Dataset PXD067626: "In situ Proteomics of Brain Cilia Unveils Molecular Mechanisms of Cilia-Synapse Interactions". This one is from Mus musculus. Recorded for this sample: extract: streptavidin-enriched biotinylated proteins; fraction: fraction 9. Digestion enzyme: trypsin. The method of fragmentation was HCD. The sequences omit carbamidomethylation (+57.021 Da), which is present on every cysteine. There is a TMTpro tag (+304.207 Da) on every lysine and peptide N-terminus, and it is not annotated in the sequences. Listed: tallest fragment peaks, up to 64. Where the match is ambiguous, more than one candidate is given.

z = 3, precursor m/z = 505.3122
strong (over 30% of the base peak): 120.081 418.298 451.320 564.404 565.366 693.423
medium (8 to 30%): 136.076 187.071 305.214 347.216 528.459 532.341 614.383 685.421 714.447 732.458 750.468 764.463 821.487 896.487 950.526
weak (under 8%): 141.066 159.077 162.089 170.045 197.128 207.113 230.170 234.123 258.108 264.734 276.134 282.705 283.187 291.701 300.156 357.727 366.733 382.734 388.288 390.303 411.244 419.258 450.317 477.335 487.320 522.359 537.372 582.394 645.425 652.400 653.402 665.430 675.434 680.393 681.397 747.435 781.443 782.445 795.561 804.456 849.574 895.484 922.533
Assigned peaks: 120.081 is imm. F, 159.077 is internal GE-CO, 187.071 is internal GE, 258.108 is internal AGE, 276.134 is internal FQ, 282.705 is y2++, 300.156 is internal GEL, 305.214 is intact tag, 366.733 is y4-H2O++, 390.303 is a1, 418.298 is b1, 451.320 is y1, 537.372 is a2, 564.404 is y2, 565.366 is b2, 665.430 is a3, 675.434 is y3-H2O, 693.423 is b3, 732.458 is y4-H2O, 747.435 is b4-NH3, 750.468 is y4, 764.463 is b4, 804.456 is b5-NH3, 821.487 is b5, 922.533 is a6, 950.526 is b6
Top candidate: LFQAGELK (0.99)
Mods: only the fixed ones | Monoisotopic mass: 1512.9161 Da | Intensity explained: 69% | Cleavages seen: 7 of 7 | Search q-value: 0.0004 | Source protein: Annexin A5 (Anxa5, P48036) | Species: Mus musculus